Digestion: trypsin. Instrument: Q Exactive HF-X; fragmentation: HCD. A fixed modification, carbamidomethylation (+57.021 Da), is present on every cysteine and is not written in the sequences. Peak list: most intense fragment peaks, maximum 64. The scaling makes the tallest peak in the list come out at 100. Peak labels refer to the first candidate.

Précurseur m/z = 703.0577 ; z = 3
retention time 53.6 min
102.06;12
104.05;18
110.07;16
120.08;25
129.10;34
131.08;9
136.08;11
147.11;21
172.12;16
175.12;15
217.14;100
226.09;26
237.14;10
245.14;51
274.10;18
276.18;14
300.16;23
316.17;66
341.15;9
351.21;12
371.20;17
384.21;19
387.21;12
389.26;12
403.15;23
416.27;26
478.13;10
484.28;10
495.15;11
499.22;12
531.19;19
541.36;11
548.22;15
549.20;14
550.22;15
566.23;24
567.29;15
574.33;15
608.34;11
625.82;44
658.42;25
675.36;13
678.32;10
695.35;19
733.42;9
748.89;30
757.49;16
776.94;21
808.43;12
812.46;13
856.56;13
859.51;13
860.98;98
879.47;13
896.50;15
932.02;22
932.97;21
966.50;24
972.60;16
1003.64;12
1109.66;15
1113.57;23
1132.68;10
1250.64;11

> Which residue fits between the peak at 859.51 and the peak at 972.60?
Peak-to-peak difference 113.09; matches leucine or isoleucine (L/I), residue mass 113.08.

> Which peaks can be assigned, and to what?
175.12 = y1 +R; 859.51 = y8; 972.60 = y9 +L; 1109.66 = y10 +H; 733.42 = y14^2; 776.94 = y15^2 +S; 812.46 = y16^2 +A; 860.98 = y17^2 +P; 896.50 = y18^2 +A; 932.02 = y19^2 +A; 245.14 = b2 +MI; 316.17 = b3 +A; 387.21 = b4 +A; 217.14 = a2; 300.16 = int. ADL; 499.22 = int. PASGAD; 104.05 = immonium M; 110.07 = immonium H

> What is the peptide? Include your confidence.
MIAAPASGADLHLQTIAALSR (confidence 99%)